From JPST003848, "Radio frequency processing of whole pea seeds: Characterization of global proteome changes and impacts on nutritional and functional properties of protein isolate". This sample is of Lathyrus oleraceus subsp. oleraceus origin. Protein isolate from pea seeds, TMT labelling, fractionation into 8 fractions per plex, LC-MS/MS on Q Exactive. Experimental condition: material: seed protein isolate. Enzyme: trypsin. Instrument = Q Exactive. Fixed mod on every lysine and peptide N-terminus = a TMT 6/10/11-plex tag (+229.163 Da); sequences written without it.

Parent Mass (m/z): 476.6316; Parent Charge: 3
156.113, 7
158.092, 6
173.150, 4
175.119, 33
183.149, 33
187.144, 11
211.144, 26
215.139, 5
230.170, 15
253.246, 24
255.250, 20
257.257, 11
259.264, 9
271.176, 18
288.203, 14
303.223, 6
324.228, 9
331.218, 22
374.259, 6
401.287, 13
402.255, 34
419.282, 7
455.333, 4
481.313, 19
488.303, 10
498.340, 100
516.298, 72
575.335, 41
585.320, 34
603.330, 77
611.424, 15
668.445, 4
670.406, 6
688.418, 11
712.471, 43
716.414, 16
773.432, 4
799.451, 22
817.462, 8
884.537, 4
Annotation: -
Top candidate: none found